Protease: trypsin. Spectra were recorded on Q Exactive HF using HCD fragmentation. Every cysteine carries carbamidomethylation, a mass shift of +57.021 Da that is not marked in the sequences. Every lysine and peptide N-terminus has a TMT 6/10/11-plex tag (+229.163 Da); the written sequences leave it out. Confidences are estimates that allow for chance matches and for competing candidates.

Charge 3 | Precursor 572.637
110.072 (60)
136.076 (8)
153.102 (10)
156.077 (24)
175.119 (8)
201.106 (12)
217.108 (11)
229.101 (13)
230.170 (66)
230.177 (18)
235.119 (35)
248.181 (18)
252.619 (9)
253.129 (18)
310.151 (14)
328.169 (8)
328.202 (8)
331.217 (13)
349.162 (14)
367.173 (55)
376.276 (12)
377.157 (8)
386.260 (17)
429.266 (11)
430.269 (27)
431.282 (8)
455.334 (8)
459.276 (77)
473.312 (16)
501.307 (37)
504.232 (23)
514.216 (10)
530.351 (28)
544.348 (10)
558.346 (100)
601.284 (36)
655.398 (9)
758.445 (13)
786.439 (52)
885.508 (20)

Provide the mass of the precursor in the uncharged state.
1714.889 Da, where the mass equals 3 times (m/z − 1.00728).

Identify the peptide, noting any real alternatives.
  TQVPMVVMPHGGPH (confidence 0.99)

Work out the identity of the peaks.
* 110.072 = Imm-H
* 156.077 = y1
* 201.106 = PM-CO internal
* 229.101 = PM internal
* 230.170 = tag ion
* 235.119 = y2-H2O
* 252.619 = y5^2
* 253.129 = y2
* 310.151 = y3
* 328.169 = VPM internal
* 331.217 = b1
* 349.162 = y4-H2O
* 367.173 = y4
* 431.282 = a2
* 459.276 = b2
* 504.232 = y5
* 530.351 = a3
* 558.346 = b3
* 601.284 = y6
* 655.398 = b4
* 758.445 = a5
* 786.439 = b5
* 885.508 = b6

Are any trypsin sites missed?
None.